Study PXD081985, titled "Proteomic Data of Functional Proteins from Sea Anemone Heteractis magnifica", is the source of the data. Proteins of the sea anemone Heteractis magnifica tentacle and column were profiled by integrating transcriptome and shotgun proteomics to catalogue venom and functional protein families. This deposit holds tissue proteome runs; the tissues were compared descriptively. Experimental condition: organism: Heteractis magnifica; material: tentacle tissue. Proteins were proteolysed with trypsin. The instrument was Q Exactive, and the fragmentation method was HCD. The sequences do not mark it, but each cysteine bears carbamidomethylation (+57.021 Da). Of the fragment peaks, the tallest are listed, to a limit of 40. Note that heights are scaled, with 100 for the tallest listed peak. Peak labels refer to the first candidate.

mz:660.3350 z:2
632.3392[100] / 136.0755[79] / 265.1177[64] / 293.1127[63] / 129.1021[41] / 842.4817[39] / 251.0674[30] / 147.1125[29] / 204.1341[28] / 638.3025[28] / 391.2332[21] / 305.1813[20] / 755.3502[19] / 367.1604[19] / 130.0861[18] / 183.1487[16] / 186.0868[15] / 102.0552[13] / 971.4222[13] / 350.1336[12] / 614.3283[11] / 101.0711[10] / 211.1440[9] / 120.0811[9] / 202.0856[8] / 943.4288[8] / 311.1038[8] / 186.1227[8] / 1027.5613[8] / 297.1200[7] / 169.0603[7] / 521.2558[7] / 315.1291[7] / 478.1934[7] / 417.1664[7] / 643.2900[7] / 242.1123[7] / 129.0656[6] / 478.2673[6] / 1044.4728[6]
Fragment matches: 147.1125 [y1], 391.2332 [y3], 478.2673 [y4], 632.3392 [y6], 842.4817 [y8], 1027.5613 [y10], 293.1127 [b2], 350.1336 [b3], 478.1934 [b4], 129.1021 [y1-H2O], 130.0861 [y1-NH3], 614.3283 [y6-H2O], 265.1177 [a2], 183.1487 [internal PI-CO], 186.0868 [internal GQ], 211.1440 [internal PI], 242.1123 [internal PGS], 297.1200 [internal EGQ-H2O], 315.1291 [internal EGQ], 101.0711 [imm. Q], 102.0552 [imm. E], 120.0811 [imm. F], 136.0755 [imm. Y]
Leading candidate: YEGQPIPGSPFK
How sure: very strong
Competing matches: none
Modified residues: none | Formula: C62H90N14O18 | Theoretical neutral mass: 1318.6558 Da | Precursor mass error: -0.2 ppm | Share of listed intensity explained: 72% | Bonds covered: 7 of 11 | Measured neutral mass: 1318.655 Da | Order not fixed by the main ion series: Y1-E2, P5-I6, P7-G8, P10-F11